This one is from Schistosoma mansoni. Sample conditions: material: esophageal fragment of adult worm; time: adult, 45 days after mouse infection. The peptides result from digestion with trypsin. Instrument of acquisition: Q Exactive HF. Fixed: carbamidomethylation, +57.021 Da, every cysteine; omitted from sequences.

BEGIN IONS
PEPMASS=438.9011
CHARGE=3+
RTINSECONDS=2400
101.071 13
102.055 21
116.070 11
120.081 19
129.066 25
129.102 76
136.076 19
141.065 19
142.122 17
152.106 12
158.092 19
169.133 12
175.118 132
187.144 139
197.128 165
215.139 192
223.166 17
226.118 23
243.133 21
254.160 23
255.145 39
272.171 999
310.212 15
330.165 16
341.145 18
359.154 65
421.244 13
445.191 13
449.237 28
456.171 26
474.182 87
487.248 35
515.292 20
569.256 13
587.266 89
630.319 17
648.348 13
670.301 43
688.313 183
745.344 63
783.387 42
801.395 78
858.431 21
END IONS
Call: ELLTLDDKDPR (high, 99%)
PTMs: none | Molecular formula: C56H95N15O21 | Calculated mass: 1313.6827 Da | Explained intensity: 60% | Backbone bonds with an ion: 7 of 10 | Protein match: Small ribosomal subunit protein uS4 (G4VTQ8) | Neutral mass: 1313.681 Da
Fragment matches:
175.12  y1
272.17  y2
515.29  y4
630.32  y5
745.34  y6
858.43  y7
243.13  b2
158.09  y1-NH3
254.16  y2-H2O
255.15  y2-NH3
102.06  a1
215.14  a2
330.17  internal TLD
359.15  internal DDK
445.19  internal TLDD
474.18  internal DDKD